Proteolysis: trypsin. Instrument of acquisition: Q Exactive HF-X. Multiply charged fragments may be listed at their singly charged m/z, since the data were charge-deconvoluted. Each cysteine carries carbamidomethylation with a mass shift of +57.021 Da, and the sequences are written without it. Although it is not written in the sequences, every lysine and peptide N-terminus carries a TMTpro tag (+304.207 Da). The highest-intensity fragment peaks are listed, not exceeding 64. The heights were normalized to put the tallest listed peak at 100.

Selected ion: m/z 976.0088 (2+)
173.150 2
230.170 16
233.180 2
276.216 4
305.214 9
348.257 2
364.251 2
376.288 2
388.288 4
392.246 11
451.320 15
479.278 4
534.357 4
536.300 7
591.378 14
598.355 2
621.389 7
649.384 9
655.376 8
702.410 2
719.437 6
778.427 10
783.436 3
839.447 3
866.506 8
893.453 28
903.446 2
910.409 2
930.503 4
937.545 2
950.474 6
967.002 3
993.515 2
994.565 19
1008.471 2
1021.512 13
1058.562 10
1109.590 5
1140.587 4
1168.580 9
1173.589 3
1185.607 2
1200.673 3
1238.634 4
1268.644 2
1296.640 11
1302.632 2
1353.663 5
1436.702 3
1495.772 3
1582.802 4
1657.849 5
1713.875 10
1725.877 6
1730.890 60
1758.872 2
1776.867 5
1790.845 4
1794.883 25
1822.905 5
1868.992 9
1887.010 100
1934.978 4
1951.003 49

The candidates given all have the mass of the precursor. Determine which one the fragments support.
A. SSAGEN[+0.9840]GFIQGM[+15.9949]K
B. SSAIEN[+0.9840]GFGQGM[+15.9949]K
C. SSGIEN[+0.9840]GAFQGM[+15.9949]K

C, i.e. SSGIEN[+0.9840]GAFQGM[+15.9949]K. How many b and y ions match? 9 for A, 9 for B and 19 for C.

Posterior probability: 99%
Fragment assignments: whole tag 305.214; a1 364.251; b1 392.246; y1 451.320; b2 479.278; y2-CH4SO 534.357; b3 536.300; y3-CH4SO 591.378; y2 598.355; a4 621.389; b4 649.384; y3 655.376; y4-CH4SO 719.437; b5 778.427; y4 783.436; y5-CH4SO 866.506; b6 893.453; y5 930.503; y6-CH4SO 937.545; b7 950.474; prec-H2O²⁺ 967.002; a8 993.515; y7-CH4SO 994.565; b8 1021.512; y7 1058.562; y8-CH4SO 1109.590; a9 1140.587; b9 1168.580; y8 1173.589; y9-CH4SO 1238.634; a10 1268.644; b10 1296.640; y9 1302.632; b11 1353.663; b12-CH4SO 1436.702; y12-CH4SO 1495.772; prec 1951.003